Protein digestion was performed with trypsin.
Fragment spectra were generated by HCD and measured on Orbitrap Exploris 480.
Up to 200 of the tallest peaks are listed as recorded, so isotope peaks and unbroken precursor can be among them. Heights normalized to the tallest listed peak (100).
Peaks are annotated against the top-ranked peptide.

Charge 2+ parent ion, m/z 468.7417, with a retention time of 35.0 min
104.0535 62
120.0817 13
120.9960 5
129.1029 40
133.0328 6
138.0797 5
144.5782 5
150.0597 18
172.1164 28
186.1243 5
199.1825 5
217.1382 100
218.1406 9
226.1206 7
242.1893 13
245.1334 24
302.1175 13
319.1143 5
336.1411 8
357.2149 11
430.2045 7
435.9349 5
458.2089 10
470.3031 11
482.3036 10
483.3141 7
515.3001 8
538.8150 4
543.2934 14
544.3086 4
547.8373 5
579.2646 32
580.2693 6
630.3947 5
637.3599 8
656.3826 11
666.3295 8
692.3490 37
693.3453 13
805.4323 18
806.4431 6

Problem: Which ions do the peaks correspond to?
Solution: 150.0597 (y1 +M), 336.1411 (y2 +W), 579.2646 (y4 +KD), 692.3490 (y5 +I), 805.4323 (y6 +L), 245.1334 (b2 +ML), 217.1382 (a2), 242.1893 (int. IK), 302.1175 (int. DW), 357.2149 (int. IKD), 470.3031 (int. LIKD), 543.2934 (int. IKDW), 104.0535 (immonium M), 218.1406 (a2 M+1), 580.2693 (y4 M+1)

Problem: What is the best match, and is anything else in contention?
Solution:
* MLIKDWM (confidence 0.99)

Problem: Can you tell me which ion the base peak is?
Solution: m/z 217.1382: a2, the first 2 residues (ML), charge 1+, minus CO.